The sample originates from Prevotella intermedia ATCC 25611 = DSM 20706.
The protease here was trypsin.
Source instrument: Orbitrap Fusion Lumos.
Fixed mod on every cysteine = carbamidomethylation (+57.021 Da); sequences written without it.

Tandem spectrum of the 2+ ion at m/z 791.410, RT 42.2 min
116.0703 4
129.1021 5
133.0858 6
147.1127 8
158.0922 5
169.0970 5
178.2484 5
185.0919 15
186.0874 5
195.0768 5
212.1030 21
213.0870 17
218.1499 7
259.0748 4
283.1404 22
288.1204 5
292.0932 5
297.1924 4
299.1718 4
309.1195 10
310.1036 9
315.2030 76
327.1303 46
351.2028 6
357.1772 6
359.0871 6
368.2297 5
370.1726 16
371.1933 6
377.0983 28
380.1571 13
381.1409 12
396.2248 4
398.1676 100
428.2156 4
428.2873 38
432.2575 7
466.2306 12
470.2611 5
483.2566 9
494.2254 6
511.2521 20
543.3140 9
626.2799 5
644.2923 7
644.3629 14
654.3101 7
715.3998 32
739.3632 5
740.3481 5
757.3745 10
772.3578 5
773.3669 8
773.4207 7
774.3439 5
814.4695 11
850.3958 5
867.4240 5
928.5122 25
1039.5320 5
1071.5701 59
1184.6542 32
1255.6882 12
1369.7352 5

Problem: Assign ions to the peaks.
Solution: {"147.11": "y1", "218.15": "y2", "315.20": "y3", "428.29": "y4", "543.31": "y5", "644.36": "y6", "715.40": "y7", "814.47": "y8", "928.51": "y9", "1071.57": "y10", "1184.65": "y11", "1255.69": "y12", "1369.74": "y13", "213.09": "b2", "327.13": "b3", "398.17": "b4", "511.25": "b5", "654.31": "b6", "867.42": "b8", "129.10": "y1-18", "297.19": "y3-18", "195.08": "b2-18", "309.12": "b3-18", "310.10": "b3-17", "380.16": "b4-18", "381.14": "b4-17", "494.23": "b5-17", "850.40": "b8-17", "185.09": "a2", "370.17": "a4", "483.26": "a5", "158.09": "internal NA-28", "169.10": "internal PA", "186.09": "internal NA", "212.10": "internal PN", "283.14": "internal PNA", "288.12": "internal ATD", "299.17": "internal NAI", "357.18": "internal E[+14.0157]NV", "371.19": "internal IE[+14.0157]N", "396.22": "internal PNAI", "428.22": "internal E[+14.0157]NVA", "470.26": "internal IE[+14.0157]NV"}

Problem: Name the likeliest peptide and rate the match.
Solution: DPNAIE[+14.0157]NVATDLPAK (good, 90%)

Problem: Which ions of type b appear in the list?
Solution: b2, b3, b4, b5, b6 and b8.

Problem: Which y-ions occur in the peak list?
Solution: y1, y2, y3, y4, y5, y6, y7, y8, y9, y10, y11, y12 and y13.

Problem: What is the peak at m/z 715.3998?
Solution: mz=715.3998; ion=y7; description=the last 7 residues (ATDLPAK), charge 1+